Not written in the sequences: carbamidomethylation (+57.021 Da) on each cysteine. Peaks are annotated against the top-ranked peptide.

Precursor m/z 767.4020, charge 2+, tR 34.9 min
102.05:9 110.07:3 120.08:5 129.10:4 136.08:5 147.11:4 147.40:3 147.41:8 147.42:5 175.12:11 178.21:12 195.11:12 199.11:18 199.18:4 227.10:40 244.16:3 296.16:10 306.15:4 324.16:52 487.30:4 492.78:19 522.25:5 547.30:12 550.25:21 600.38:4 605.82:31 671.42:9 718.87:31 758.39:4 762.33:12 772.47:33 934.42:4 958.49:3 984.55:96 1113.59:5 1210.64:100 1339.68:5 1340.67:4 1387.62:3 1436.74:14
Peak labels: 102.05 imm. E | 175.12 y1 | 195.11 b2 | 199.11 internal PE-CO | 227.10 internal PE | 296.16 a3 | 306.15 b3-H2O | 324.16 b3 | 487.30 y4 | 492.78 y9²⁺ | 522.25 a5 | 550.25 b5 | 600.38 y5 | 605.82 y11²⁺ | 671.42 y6 | 718.87 y13²⁺ | 758.39 parent-H2O²⁺ | 762.33 b7 | 772.47 y7 | 934.42 b9 | 984.55 y9 | 1113.59 y10 | 1210.64 y11 | 1339.68 y12 | 1340.67 y12 13C | 1436.74 y13
Suggested sequence: PPEPEPDTALLQAR
Estimated probability: 99%
Modifications: none; Calculated mass: 1532.7835 Da; Precursor error: +3.9 ppm; Intensity explained: 88%; Neutral mass: 1532.789 Da; Specificity: one end was not made by the enzyme; Order not shown by the fragments: P6-D7, L11-A13

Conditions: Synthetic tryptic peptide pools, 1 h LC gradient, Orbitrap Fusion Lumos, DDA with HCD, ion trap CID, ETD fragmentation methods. The peptide ions were fragmented by HCD. No biological sample was used; the peptides were synthesised.